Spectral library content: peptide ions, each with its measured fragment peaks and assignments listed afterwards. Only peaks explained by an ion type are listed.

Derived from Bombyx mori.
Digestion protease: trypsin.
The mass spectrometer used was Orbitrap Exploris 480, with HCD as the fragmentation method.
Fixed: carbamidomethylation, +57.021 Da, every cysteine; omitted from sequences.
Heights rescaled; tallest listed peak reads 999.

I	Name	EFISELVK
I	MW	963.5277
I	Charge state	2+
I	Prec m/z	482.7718
# Ion m/z,Rel. Int.,assignment
102.055,149,a1+
120.081,564,Imm-F
129.102,419,y1-H2O+
130.087,437,y1-NH3+
147.113,997,y1+
246.182,317,y2+
249.124,523,a2+
259.109,129,b2-H2O+
312.157,133,ISE-H2O internal
330.166,505,ISE internal
359.266,149,y3+
429.235,210,SELV internal
443.252,95,ISEL internal
488.305,80,y4+
575.342,999,y5+
688.424,408,y6+
Confidence: 99%